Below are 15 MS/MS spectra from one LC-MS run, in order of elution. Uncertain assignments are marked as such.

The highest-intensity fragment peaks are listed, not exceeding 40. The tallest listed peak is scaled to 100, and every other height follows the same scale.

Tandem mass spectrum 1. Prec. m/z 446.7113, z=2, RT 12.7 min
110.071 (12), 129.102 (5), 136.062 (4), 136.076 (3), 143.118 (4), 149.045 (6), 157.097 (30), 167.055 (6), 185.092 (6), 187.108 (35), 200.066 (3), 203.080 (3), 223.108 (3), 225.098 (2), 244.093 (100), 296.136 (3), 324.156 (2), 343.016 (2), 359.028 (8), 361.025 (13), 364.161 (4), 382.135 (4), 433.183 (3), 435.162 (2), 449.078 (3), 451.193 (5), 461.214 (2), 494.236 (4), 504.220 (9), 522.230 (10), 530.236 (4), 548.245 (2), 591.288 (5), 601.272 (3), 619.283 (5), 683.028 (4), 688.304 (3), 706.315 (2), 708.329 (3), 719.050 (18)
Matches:
* SPPEHSAPA: very likely
Assigned peaks:
mz,ion
187.108,y2 +PA
708.329,y7
185.092,b2 +SP
548.245,b5 +PEH
706.315,b7 +SA
530.236,b5-H2O
688.304,b7-H2O
157.097,a2
296.136,HSA internal
324.156,PPE internal
364.161,PEH internal
451.193,PEHS internal
461.214,PPEH internal
522.230,PEHSA internal
619.283,PPEHSA internal
110.071,imm. H

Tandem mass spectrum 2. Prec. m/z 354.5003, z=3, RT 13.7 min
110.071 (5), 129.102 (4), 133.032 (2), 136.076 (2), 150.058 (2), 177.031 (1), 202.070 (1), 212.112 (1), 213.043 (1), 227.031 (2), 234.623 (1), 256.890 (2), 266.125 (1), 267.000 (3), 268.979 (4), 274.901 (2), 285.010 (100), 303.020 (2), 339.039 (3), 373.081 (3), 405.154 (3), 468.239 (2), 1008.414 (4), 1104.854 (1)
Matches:
* KAMHQSQTM: very likely
Assigned peaks:
mz,ion
150.058,y1 +M
468.239,b4
234.623,b4++
110.071,imm. H

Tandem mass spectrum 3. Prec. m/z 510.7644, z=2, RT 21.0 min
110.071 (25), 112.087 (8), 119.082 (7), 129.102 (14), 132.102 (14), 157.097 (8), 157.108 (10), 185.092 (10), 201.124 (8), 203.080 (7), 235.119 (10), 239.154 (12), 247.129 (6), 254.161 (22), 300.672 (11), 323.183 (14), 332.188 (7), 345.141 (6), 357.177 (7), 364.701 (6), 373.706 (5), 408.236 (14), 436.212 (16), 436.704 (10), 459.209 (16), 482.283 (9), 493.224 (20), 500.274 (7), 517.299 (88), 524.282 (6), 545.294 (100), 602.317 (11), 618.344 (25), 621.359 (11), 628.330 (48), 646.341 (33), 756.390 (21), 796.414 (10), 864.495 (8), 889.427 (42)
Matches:
* RPGPHTQDL: near certain
Assigned peaks:
mz,ion
132.102,y1 +L
247.129,y2 +D
254.161,b2 +RP
408.236,b4 +GP
545.294,b5 +H
646.341,b6 +T
889.427,b8 +QD
357.177,y3-H2O
459.209,y4-NH3
628.330,b6-H2O
756.390,b7-H2O
436.212,b8-H2O++
436.704,b8-NH3++
517.299,a5
618.344,a6
235.119,PH internal
345.141,TQD internal
110.071,imm. H
112.087,imm. R-NH3

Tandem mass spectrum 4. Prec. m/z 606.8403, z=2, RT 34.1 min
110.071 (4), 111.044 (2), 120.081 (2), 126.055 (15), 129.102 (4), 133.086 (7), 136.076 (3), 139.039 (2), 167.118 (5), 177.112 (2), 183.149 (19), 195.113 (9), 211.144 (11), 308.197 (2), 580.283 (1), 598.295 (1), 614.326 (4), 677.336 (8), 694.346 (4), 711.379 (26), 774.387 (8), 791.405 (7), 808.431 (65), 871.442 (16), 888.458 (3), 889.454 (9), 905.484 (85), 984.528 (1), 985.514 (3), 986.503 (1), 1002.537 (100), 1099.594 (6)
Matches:
* LPPPPPPRGGDL: near certain
Assigned peaks:
mz,ion
614.326,y6
711.379,y7 +P
808.431,y8 +P
905.484,y9 +P
1002.537,y10 +P
1099.594,y11 +P
211.144,b2 +LP
308.197,b3 +P
694.346,y7-NH3
791.405,y8-NH3
888.458,y9-NH3
984.528,y10-H2O
985.514,y10-NH3
183.149,a2
167.118,PP-CO internal
195.113,PP internal
580.283,PPRGGD internal

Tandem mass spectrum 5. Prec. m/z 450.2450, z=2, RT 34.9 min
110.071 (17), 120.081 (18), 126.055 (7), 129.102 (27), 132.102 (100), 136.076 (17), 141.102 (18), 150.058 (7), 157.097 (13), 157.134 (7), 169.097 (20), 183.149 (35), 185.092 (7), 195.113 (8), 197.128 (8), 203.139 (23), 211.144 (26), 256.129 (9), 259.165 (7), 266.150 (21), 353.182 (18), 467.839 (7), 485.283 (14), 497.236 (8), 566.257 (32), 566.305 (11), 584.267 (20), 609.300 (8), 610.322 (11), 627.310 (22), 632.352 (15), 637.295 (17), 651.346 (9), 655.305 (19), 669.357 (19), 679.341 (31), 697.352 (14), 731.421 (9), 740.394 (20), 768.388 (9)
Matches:
* LPPASSGSAL: very likely
Assigned peaks:
mz,ion
132.102,y1 +L
203.139,y2 +A
211.144,b2 +LP
610.322,b7
697.352,b8 +S
768.388,b9 +A
679.341,b8-H2O
183.149,a2
669.357,a8
740.394,a9
256.129,PAS internal
266.150,PPA internal
353.182,PPAS internal
497.236,PPASSG internal

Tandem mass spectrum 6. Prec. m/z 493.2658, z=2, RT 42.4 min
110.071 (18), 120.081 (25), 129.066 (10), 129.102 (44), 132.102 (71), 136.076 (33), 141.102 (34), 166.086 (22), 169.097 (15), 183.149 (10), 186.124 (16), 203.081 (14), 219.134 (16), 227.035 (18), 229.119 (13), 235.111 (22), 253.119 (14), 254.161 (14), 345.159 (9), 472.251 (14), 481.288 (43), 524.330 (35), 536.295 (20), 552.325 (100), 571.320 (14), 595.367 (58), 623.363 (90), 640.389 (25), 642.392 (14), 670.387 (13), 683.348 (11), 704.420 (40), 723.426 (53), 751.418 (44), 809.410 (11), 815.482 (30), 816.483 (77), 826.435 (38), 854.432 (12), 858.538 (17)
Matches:
* RPLNAAQCL: near certain
Assigned peaks:
mz,ion
132.102,y1 +L
235.111,y2 +C
254.161,b2 +RP
481.288,b4 +LN
552.325,b5 +A
623.363,b6 +A
751.418,b7 +Q
854.432,b8 +C
345.159,y3-H2O
524.330,a5
595.367,a6
723.426,a7
826.435,a8

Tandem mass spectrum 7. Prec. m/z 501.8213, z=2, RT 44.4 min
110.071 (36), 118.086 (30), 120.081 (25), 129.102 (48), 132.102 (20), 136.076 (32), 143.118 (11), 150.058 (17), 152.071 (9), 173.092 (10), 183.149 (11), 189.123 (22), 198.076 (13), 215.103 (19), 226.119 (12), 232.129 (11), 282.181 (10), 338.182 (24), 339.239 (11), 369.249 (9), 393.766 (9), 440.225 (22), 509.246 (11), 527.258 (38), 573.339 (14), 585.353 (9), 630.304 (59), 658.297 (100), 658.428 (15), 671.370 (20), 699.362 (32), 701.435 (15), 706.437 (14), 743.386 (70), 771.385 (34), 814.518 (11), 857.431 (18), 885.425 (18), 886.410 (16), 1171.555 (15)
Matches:
* KPLKYAIAV: very likely
Assigned peaks:
mz,ion
118.086,y1 +V
189.123,y2 +A
339.239,b3 +KPL
701.435,b6 +KYA
814.518,b7 +I
136.076,imm. Y

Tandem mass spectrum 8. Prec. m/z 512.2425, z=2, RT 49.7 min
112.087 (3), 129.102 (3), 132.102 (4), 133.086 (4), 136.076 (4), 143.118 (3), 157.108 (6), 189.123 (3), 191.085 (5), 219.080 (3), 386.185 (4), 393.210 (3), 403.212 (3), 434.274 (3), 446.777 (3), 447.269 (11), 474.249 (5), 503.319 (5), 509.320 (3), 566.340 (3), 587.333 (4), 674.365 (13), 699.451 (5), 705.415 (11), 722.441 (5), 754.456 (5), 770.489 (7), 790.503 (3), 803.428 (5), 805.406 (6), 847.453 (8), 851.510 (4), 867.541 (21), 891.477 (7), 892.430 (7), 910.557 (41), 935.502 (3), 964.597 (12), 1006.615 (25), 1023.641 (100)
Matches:
* MSMSIAPRM: very likely
Assigned peaks:
mz,ion
403.212,y3 +PRM
474.249,y4 +A
587.333,y5 +I
674.365,y6 +S
805.406,y7 +M
892.430,y8 +S
219.080,b2 +MS
386.185,y3-NH3
191.085,a2
112.087,imm. R-NH3
Probably co-isolated: RPAALGRLGL, 2+, precursor 512.32. Ions: y1 132.102, y2 189.123, b5 509.320, b6 566.340, y7 699.451, b7 722.441, y8 770.489, y9 867.541

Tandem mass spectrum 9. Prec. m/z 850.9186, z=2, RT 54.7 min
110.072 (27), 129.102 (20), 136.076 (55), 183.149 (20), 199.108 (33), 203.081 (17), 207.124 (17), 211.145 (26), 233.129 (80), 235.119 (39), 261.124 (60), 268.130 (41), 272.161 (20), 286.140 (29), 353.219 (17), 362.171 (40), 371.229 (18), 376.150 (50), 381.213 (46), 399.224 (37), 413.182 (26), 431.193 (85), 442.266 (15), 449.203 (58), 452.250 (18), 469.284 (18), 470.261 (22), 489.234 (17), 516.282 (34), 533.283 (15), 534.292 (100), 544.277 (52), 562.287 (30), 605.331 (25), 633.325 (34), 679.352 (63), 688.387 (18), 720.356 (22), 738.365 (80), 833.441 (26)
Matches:
* LPYDYGALEPHINAQ: toss-up
Assigned peaks:
mz,ion
679.352,y6
211.145,b2 +LP
489.234,b4 +YD
183.149,a2
110.072,imm. H
136.076,imm. Y

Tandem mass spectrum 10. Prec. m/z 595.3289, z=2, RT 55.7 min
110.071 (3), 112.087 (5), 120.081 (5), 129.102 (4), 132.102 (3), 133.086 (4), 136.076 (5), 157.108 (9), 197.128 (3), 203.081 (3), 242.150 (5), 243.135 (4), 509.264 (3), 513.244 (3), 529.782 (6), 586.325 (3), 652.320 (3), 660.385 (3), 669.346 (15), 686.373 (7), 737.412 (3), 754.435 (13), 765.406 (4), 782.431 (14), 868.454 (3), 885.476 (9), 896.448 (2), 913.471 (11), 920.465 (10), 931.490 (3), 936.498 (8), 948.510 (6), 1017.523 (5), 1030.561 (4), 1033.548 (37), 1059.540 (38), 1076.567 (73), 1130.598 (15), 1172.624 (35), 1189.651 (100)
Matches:
* RPFERIMQL: near certain
Assigned peaks:
mz,ion
132.102,y1 +L
660.385,y5
936.498,y7 +FE
1033.548,y8 +P
686.373,b5
529.782,b8++ +IMQ
242.150,y2-H2O
243.135,y2-NH3
513.244,b4-NH3
669.346,b5-NH3
782.431,b6-NH3
913.471,b7-NH3
586.325,p-H2O++
1189.651,p
112.087,imm. R-NH3
120.081,imm. F

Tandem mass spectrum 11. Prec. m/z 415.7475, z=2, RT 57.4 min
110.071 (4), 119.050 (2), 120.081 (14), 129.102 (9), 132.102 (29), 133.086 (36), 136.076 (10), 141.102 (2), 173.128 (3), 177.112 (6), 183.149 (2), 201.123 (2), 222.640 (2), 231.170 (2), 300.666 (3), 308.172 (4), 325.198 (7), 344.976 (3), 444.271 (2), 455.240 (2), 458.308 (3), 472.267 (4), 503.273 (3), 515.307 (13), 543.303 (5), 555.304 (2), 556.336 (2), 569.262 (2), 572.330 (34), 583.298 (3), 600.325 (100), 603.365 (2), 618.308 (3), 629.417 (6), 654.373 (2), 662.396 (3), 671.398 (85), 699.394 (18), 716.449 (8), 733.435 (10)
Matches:
* PARFAGVL: near certain
Assigned peaks:
mz,ion
132.102,y1 +L
231.170,y2 +V
662.396,y6
733.435,y7 +A
325.198,b3 +PAR
472.267,b4 +F
543.303,b5 +A
600.325,b6 +G
300.666,b6++
699.394,b7 +V
308.172,b3-NH3
455.240,b4-NH3
583.298,b6-NH3
141.102,a2
444.271,a4
515.307,a5
572.330,a6
671.398,a7
120.081,imm. F

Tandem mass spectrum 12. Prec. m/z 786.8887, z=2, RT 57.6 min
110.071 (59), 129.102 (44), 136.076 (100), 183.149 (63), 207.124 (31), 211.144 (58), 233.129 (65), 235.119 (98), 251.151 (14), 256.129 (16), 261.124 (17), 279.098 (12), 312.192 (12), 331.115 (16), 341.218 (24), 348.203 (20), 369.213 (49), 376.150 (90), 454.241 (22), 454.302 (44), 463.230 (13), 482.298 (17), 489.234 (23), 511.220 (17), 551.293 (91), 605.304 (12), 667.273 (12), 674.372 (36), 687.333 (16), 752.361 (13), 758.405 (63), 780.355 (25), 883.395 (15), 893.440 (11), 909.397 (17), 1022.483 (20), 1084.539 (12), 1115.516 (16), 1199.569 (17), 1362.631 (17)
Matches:
* LPYDYGALEPHINA: near certain
Assigned peaks:
mz,ion
454.241,y4
551.293,y5 +P
1084.539,y10
1199.569,y11 +D
1362.631,y12 +Y
211.144,b2 +LP
489.234,b4 +YD
780.355,b7 +YGA
893.440,b8 +L
1022.483,b9 +E
183.149,a2
752.361,a7
348.203,PHI internal
376.150,PYD internal
667.273,PYDYGA internal
110.071,imm. H
136.076,imm. Y

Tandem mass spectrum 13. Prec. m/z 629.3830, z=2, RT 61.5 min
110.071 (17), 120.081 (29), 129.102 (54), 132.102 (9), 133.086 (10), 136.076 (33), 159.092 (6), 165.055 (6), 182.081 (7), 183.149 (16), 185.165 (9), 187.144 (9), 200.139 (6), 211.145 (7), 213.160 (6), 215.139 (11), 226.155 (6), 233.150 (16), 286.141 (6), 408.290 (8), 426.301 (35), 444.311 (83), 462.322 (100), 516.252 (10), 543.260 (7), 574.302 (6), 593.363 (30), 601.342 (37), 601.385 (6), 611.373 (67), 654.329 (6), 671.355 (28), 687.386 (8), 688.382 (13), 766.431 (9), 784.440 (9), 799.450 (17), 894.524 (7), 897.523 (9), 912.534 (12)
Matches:
* KPLSNMKILTL: very likely
Assigned peaks:
mz,ion
132.102,y1 +L
233.150,y2 +T
226.155,b2 +KP
671.355,b6
799.450,b7 +K
912.534,b8 +I
215.139,y2-H2O
654.329,b6-NH3
894.524,b8-H2O

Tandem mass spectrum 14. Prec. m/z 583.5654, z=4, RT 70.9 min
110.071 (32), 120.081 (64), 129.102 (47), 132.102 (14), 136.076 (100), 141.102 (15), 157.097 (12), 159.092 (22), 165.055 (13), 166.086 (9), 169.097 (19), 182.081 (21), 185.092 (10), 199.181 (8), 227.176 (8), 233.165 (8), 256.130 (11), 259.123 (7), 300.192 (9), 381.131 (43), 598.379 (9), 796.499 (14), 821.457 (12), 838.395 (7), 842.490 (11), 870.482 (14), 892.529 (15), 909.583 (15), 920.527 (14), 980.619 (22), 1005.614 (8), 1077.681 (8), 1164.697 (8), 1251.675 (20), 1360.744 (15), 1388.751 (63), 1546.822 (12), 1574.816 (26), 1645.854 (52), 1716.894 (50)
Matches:
* RKAKNPPGDSSLHWAAMALPAL: very likely
Assigned peaks:
mz,ion
132.102,y1 +L
300.192,y3 +PA
598.379,b5
1251.675,b12
1388.751,b13 +H
1574.816,b14 +W
1645.854,b15 +A
1716.894,b16 +A
1360.744,a13
1546.822,a14
110.071,imm. H
159.092,imm. W

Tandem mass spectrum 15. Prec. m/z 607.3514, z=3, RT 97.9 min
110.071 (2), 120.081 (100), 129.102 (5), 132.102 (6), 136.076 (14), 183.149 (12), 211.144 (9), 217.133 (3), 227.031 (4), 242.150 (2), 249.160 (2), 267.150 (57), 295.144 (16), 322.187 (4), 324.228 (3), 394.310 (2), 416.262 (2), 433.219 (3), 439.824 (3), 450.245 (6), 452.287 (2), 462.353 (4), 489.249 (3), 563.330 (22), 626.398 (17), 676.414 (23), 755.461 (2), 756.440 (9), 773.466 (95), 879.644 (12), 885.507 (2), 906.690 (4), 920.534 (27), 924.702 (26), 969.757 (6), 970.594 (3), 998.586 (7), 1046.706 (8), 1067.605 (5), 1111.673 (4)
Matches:
* DKSVKDLVILLYETAL: very likely
Assigned peaks:
mz,ion
132.102,y1 +L
885.507,b8
998.586,b9 +I
1111.673,b10 +L
970.594,a9
136.076,imm. Y
Probably co-isolated: FFFPLLQRF, 2+, precursor 607.84. Ions: b2 295.144, y2 322.187, y3 450.245, y4 563.330, y5 676.414, y6 773.466, y7 920.534, y8 1067.605

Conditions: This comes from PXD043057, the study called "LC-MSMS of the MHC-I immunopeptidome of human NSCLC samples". Sample source (organism): Homo sapiens. The sample: material: lung tumor tissue; clinical group: non-small cell lung carcinoma; extract: MHC class I immunoprecipitation (W6/32), eluted peptides. No protease was added before measurement. MS instrument: orbitrap.